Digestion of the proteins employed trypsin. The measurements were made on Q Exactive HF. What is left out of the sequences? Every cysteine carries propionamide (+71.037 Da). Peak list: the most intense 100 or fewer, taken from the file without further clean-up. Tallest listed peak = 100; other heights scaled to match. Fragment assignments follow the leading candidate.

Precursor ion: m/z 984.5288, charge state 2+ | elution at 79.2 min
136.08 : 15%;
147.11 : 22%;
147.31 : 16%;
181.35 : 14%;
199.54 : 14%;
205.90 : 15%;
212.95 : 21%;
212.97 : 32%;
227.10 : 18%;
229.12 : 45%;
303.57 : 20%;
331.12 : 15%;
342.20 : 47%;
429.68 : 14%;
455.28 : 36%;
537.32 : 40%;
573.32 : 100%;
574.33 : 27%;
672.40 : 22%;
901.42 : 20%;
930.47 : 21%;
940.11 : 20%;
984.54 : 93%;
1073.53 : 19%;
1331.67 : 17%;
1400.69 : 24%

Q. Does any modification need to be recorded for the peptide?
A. No, there is none to report.

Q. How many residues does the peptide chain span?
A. Number of residues: 17.

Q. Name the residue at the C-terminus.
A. Lysine [K].

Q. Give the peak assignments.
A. 147.11 (y1) | 573.32 (y5) | 672.40 (y6) | 930.47 (y8) | 1400.69 (y12) | 229.12 (b2) | 342.20 (b3) | 455.28 (b4) | 984.54 (prec^2) | 227.10 (internal PE) | 574.33 (y5 M+1)

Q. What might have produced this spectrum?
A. EVIILDNLQEEVPEISK
P(correct): 99%

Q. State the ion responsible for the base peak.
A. For m/z 573.32, the assignment is y5: the last 5 residues (PEISK), charge 1+.

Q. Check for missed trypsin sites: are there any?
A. The peptide contains none.